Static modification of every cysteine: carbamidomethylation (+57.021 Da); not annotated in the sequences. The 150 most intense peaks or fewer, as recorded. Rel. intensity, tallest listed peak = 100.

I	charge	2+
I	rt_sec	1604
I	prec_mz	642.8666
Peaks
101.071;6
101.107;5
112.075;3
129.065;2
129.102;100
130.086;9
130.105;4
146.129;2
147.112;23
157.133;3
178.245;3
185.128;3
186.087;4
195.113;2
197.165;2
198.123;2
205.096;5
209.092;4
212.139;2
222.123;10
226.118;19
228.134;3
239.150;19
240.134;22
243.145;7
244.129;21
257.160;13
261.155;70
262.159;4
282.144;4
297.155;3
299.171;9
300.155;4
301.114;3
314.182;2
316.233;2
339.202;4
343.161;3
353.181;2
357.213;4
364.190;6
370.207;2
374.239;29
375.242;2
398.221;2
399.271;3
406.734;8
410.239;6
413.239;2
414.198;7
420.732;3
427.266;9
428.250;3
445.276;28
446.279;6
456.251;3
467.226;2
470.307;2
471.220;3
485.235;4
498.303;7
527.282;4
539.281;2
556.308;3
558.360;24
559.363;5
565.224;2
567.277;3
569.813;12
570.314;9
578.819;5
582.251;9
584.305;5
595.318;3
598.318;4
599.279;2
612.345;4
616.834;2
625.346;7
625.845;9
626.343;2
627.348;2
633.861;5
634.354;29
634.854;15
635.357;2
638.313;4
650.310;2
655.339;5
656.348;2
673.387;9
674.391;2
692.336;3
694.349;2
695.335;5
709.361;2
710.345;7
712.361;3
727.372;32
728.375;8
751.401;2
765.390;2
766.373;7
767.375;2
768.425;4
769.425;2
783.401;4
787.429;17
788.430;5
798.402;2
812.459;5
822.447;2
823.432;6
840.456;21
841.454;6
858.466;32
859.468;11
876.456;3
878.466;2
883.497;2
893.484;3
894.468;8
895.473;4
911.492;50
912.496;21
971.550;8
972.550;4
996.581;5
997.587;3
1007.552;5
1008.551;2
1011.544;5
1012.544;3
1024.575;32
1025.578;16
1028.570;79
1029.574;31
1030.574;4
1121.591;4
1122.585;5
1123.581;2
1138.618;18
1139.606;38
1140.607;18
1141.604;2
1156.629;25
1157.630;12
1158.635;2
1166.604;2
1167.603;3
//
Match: KQGLANDIALNK
Certainty: high
Not ruled out: -
Mass error: -0.9 ppm
Intensity explained: 85%
Measured neutral mass: 1283.719 Da
Ion assignments:
101.07,imm Q
101.11,a1
129.10,y1-H2O
130.09,y1-NH3
130.11,y1-H2O 13C
147.11,y1
157.13,int(LA-CO)
185.13,int(LA)
186.09,int(QG)
228.13,int(LN)
239.15,b2-H2O
240.13,b2-NH3
243.15,y2-H2O
244.13,y2-NH3
257.16,b2
261.16,y2
262.16,y2 13C
297.16,b3-NH3
299.17,int(QGL)
300.16,int(DIA)
301.11,int(AND)
314.18,b3
343.16,int(NDI)
357.21,y3-NH3
364.19,b7^2+
370.21,int(QGLA)
374.24,y3
375.24,y3 13C
399.27,a4
410.24,b4-NH3
413.24,int(DIAL)
414.20,int(LAND)
420.73,b8^2+
427.27,b4
428.25,y4-NH3
445.28,y4
446.28,y4 13C
456.25,b9^2+
470.31,a5
498.30,b5
558.36,y5
559.36,y5 13C
569.81,b11^2+
570.31,b11^2+ 13C
578.82,y11^2+
595.32,b6-NH3
612.35,b6
633.86,precursor-H2O^2+
634.35,precursor-NH3^2+
634.85,precursor-NH3^2+ 13C
635.36,precursor-NH3^2+ 13C2
673.39,y6
674.39,y6 13C
709.36,b7-H2O
710.35,b7-NH3
727.37,b7
728.38,b7 13C
787.43,y7
788.43,y7 13C
812.46,a8
822.45,b8-H2O
823.43,b8-NH3
840.46,b8
841.45,b8 13C
858.47,y8
859.47,y8 13C
883.50,a9
893.48,b9-H2O
894.47,b9-NH3
895.47,b9-NH3 13C
911.49,b9
912.50,b9 13C
971.55,y9
972.55,y9 13C
996.58,a10
997.59,a10 13C
1007.55,b10-NH3
1008.55,b10-NH3 13C
1011.54,y10-NH3
1012.54,y10-NH3 13C
1024.58,b10
1025.58,b10 13C
1028.57,y10
1029.57,y10 13C
1030.57,y10 13C2
1121.59,b11-NH3
1122.59,b11-NH3 13C
1123.58,b11-NH3 13C2
1138.62,b11
1139.61,y11-NH3
1140.61,y11-NH3 13C
1141.60,y11-NH3 13C2
1156.63,y11
1157.63,y11 13C
1158.64,y11 13C2

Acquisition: The sample was prepared from Prevotella intermedia ATCC 25611 = DSM 20706. Sample conditions: strain: ATCC 25611. Digested with trypsin. Source instrument: Orbitrap Fusion Lumos.